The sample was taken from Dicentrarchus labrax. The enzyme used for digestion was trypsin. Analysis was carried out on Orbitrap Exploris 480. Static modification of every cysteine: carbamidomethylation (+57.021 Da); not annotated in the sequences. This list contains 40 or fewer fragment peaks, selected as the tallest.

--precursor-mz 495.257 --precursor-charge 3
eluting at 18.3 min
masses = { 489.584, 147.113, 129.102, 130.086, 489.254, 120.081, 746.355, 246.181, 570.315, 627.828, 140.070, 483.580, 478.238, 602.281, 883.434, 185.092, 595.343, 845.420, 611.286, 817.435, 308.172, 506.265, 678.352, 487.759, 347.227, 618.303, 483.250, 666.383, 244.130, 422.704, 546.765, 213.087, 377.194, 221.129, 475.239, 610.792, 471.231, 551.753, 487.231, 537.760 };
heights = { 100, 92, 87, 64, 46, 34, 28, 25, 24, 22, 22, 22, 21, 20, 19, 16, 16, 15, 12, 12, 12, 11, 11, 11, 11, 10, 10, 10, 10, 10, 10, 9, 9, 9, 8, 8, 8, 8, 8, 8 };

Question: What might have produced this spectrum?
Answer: QTDKKGCATFTVK, confident, 99%

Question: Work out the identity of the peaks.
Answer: 120.081: immonium F; 129.102: y1-H2O; 130.086: y1-NH3; 147.113: y1; 213.087: b2-NH3; 244.130: int(DK); 246.181: y2; 347.227: y3; 489.254: prec-H2O 3+; 489.584: prec-NH3 3+; 506.265: y9 2+; 570.315: y10 2+; 595.343: y5; 610.792: b11-H2O 2+; 611.286: b11-NH3 2+; 627.828: y11 2+; 666.383: y6; 678.352: y12 2+; 883.434: y8

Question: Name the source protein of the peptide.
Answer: Alpha-2-macroglobulin (LOC127362163, A0A8P4KEH9), residues 300 to 312; the same sequence is also encoded elsewhere (other genes: 4).

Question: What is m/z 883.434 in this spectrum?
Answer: The identity of the m/z 883.434 peak is y8: the last 8 residues (GCATFTVK), charge 1+.

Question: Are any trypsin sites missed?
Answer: After K4 and K5; 2 in total.